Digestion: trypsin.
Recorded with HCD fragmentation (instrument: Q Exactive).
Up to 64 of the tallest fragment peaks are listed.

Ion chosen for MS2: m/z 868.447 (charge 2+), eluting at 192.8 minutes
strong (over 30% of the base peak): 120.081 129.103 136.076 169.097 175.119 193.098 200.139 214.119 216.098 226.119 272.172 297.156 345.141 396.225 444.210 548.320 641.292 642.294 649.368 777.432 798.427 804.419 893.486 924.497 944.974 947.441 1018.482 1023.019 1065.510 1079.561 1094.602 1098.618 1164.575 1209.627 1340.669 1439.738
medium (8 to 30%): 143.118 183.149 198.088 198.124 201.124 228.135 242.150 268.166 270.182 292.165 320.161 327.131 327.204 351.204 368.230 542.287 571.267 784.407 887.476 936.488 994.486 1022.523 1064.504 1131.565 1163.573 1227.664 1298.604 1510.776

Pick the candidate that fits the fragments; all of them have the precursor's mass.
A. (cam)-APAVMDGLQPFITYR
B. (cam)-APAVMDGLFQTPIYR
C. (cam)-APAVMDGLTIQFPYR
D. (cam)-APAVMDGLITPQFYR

B
Matched b and y ions by option: 12 for A, 15 for B, 12 for C and 12 for D.

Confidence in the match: 85%
Explained peaks: imm. F (120.08), imm. Y (136.08), y1 (175.12), a2 (198.12), b2 (226.12), int PAV (268.17), b3 (297.16), a4 (368.23), b4 (396.23), y4 (548.32), b6 (642.29), y5 (649.37), y6 (777.43), y14 2+ (804.42), y7 (924.50), y9 (1094.60), y10 (1209.63), y11 (1340.67), y12 (1439.74), y13 (1510.78)